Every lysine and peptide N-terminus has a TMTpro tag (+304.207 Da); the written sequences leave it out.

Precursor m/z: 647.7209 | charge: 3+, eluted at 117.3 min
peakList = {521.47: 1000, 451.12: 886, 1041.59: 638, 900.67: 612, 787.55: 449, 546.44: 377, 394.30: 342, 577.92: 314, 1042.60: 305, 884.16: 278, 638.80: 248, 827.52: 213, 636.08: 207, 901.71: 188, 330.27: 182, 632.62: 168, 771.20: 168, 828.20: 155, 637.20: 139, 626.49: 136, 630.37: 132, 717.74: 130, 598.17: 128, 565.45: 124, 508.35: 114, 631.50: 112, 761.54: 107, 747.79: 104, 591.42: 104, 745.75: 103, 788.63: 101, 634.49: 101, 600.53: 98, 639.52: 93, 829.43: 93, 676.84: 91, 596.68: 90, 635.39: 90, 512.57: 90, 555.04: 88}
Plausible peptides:
1. LQIQLPDSVNQLLR 90%
Chemical formula: C80[13C]7H150N22[15N]2O25 | Precursor error: +1.5 ppm | Bond coverage: 7 of 13 | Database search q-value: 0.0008 | Taxon: Homo sapiens
Annotated peaks: 521.47: y(9)²⁺ | 451.12: b(5)²⁺ | 1041.59: y(9) | 900.67: b(5) | 787.55: b(4) | 546.44: b(2) | 394.30: b(4)²⁺ | 577.92: y(10)²⁺ | 1042.60: y(9) isotope | 884.16: b(13)²⁺ | 827.52: b(12)²⁺ | 901.71: b(5) isotope | 771.20: b(11)²⁺ | 626.49: y(5)-NH3 | 591.42: b(8)-H2O²⁺ | 788.63: b(4) isotope | 600.53: b(8)²⁺

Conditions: The sample was obtained from Homo sapiens. Sample conditions: strain: HEK293T; material: cultured cells; extract: AHA-labelled newly synthesized proteins, streptavidin enrichment. The digestion used trypsin. Spectra were acquired by CID fragmentation; the instrument was Orbitrap Fusion Lumos. Fragments were measured at unit resolution, so match them within 0.5 m/z.